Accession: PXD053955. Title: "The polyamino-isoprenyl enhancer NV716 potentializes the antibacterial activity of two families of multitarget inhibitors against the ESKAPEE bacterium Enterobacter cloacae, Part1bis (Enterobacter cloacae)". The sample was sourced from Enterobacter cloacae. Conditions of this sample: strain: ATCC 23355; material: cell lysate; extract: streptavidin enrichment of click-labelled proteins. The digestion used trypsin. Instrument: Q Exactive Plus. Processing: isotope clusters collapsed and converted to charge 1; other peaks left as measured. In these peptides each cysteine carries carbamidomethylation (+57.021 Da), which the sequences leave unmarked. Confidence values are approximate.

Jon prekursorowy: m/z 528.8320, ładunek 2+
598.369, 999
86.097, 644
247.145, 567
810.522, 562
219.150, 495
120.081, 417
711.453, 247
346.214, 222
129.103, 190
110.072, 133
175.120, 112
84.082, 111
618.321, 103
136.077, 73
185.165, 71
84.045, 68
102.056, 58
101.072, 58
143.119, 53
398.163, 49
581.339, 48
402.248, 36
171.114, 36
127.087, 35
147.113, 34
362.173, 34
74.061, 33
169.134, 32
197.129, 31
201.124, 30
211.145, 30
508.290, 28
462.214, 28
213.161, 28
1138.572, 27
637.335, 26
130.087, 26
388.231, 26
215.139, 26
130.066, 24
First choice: FVVLPLVNR [near certain]
Modified residues: none; Precursor error: +0.3 ppm; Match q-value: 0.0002; Protein match: Valine--tRNA ligase (valS, A0AA42UA82); Protein's organism: Enterobacter cloacae; Observed mass: 1055.649 Da
Fragment assignments: 86.097 (Imm-L/I), 120.081 (Imm-F), 175.120 (y1), 185.165 (int VL-CO), 211.145 (int LP), 213.161 (int VL), 219.150 (a2), 247.145 (b2), 346.214 (b3), 388.231 (y3), 581.339 (y5-NH3), 598.369 (y5), 711.453 (y6), 810.522 (y7)